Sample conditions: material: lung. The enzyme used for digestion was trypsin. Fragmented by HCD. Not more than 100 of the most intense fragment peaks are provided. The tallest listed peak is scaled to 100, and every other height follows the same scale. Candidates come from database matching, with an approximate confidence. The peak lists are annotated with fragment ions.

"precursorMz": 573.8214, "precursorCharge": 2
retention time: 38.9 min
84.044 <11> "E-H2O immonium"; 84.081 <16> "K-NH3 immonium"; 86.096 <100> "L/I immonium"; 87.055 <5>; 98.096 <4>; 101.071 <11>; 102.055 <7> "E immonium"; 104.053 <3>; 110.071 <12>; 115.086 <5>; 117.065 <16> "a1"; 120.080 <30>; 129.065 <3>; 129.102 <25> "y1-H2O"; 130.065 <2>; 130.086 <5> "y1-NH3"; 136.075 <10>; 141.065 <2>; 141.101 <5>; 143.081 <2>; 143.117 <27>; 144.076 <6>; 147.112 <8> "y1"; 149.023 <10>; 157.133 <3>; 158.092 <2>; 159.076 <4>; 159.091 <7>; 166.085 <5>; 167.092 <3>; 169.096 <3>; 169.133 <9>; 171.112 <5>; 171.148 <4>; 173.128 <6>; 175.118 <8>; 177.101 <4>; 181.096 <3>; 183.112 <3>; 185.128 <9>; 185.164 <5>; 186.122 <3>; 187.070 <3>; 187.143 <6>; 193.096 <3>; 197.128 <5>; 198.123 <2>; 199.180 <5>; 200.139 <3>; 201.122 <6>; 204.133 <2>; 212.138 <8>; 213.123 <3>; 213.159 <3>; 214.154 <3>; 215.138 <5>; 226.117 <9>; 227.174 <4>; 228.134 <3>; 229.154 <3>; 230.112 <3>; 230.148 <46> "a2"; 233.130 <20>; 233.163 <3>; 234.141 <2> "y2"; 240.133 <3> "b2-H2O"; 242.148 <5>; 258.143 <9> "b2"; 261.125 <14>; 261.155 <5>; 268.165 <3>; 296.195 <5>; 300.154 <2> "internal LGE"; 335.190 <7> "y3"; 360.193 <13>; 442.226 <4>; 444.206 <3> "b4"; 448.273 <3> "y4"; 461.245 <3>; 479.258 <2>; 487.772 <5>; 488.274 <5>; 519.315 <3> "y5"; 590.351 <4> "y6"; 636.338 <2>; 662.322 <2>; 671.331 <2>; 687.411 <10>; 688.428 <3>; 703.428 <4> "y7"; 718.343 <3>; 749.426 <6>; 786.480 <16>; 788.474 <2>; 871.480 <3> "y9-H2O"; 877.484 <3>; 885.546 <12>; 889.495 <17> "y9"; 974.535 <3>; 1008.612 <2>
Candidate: (+57.02)-SLGEIAALTSK
Probability: 55%
Could also be: SLGE(+57.02)IAALTSK 10%
Same sequence; the site is what is uncertain.
Observed mass: 1145.628 Da